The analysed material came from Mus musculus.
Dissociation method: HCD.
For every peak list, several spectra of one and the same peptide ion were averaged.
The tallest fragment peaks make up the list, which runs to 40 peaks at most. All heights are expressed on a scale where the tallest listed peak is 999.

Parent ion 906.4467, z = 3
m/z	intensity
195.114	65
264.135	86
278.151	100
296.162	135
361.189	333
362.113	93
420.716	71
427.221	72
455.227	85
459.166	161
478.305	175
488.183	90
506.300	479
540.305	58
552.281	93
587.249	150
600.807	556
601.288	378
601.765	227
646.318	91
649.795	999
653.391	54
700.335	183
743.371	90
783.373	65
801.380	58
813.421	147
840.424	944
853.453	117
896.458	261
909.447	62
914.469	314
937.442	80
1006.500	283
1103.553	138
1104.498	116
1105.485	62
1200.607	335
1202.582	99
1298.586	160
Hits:
#1 C(+57.02)PTEVLLTPPTPLPPPS(+79.97)PPPASTDR | high
PTMs: carbamidomethylation on C1 and phosphorylation on S17
Chemical formula: C118H190N29O40PS
Calculated monoisotopic mass: 2716.3183 Da
Matched intensity: 79%
Species: Mus musculus
Residues whose order the peaks leave open: C1-E4, P9-L13, P14-S17, P20-R25
Fragment matches:
  646.32 y6
  743.37 y7
  840.42 y8
  420.72 y8^2+
  1298.59 y12
  649.80 y12^2+
  488.18 b4
  587.25 b5
  700.34 b6
  813.42 b7
  914.47 b8
  909.45 y9-98
  455.23 y9-98^2+
  1006.50 y10-98
  1103.55 y11-98
  552.28 y11-98^2+
  1200.61 y12-98
  600.81 y12-98^2+
  853.45 y17-98^2+
  896.46 b8-18
  195.11 PP internal
  278.15 TPP-18 internal
  296.16 TPP internal
  362.11 PPS(+79.97) internal
  427.22 PTEV internal
  459.17 PPPS(+79.97) internal
  506.30 PPTPL internal
  540.31 PTEVL internal
  653.39 PTEVLL internal